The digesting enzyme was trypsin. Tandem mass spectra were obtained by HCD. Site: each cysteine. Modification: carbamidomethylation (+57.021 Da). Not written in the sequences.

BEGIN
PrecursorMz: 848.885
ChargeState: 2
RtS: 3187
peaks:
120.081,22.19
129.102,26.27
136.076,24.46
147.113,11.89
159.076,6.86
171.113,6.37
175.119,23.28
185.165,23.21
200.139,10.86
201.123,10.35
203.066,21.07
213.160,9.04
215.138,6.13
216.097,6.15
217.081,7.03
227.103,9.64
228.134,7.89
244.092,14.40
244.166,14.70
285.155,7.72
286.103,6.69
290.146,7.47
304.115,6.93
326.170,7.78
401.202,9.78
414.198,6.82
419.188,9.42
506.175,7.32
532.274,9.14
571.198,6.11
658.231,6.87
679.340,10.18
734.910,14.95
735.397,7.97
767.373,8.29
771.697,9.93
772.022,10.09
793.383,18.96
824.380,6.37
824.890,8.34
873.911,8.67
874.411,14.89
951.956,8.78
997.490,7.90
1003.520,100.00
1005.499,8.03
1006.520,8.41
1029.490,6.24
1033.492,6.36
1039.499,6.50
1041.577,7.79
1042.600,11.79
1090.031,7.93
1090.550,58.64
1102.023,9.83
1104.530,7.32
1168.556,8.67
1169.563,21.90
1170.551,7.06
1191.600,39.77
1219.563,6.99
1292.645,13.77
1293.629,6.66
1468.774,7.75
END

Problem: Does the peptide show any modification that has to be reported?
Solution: No, none.

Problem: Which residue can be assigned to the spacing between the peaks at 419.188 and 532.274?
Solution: The distance between the peaks is 113.086, which fits the residue mass of leucine or isoleucine (L/I), 113.084.

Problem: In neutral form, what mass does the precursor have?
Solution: Multiplying (m/z − 1.00728) by 2 gives a neutral mass of 1695.755 Da.

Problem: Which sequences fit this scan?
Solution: SDSDTTSPINFLEDR, 99%

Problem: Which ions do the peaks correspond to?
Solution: 1003.520 [y8+]; 1090.550 [y9+]; 1191.600 [y10+]; 175.119 [y1+]; 120.081 [imm F]; 203.066 [b2+]; 793.383 [y6+]; 1292.645 [y11+]; 200.139 [int(IN-CO)]; 679.340 [y5+]; 419.188 [y3+]; 532.274 [y4+]; 228.134 [int(IN)]; 290.146 [y2+]; 506.175 [b5+]; 217.081 [int(DT)]; 304.115 [int(SDT)]; 286.103 [int(SDT-H2O)]

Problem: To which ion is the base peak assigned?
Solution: m/z 1003.520, ion y8+, the last 8 residues (PINFLEDR), charge 1+.

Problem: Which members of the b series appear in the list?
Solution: b2 and b5.